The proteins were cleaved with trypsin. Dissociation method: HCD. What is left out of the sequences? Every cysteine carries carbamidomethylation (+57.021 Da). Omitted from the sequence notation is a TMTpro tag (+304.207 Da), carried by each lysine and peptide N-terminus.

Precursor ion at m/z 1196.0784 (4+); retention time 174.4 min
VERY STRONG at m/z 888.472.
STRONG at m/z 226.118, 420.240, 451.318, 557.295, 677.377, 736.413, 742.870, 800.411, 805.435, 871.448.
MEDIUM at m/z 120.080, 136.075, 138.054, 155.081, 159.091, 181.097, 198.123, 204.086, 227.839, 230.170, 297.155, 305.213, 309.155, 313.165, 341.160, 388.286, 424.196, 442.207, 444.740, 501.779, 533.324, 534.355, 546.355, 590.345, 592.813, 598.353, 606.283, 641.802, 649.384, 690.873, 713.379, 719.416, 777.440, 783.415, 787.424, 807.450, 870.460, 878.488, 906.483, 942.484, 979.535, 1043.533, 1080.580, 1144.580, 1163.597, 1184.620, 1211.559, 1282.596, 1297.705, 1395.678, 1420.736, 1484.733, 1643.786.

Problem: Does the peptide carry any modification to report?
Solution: Yes, this peptide carries phosphorylation on T6, oxidation on M16 and oxidation on M34.

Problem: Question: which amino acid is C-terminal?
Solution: That is lysine (K).

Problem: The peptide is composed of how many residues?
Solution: Residue count: 35.

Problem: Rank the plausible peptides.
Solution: DLGSQT(+79.97)PQALTFNDGM(+15.99)SEVKDEQTPGWTTAASDM(+15.99)K (high, 99%)

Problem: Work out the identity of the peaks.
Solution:
b6-H3PO4 888.472
b5 805.435
y4 800.411
y5 871.448
y1 451.318
internal PQ 226.118
b4 677.377
b1 420.240
y4-CH4SO 736.413
y11^2 742.870
immonium W 159.091
y2 598.353
y5-CH4SO 807.450
y11 1484.733
y8 1144.580
b3 590.345
y2-CH4SO 534.355
y7 1043.533
y6 942.484
whole tag 305.213
y3 713.379
y6-CH4SO 878.488
a4 649.384
b9 1282.596
b2 533.324
y11-CH4SO 1420.736
immonium F 120.080
b8 1211.559
internal PQA 297.155
internal PGW 341.160
b10 1395.678
y8-CH4SO 1080.580
y7-CH4SO 979.535
b9-H3PO4 1184.620
internal TPGW 442.207
internal PQ-CO 198.123
b5-H2O 787.424
b10-H3PO4 1297.705
internal PG 155.081
a5 777.440
b12 1643.786

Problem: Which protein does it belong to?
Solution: Zinc finger and BTB domain-containing protein 14 (ZBTB14, O43829), residues 230 to 264.

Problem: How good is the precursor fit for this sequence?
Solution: Calc. m/z 1196.0749, error +2.9 ppm.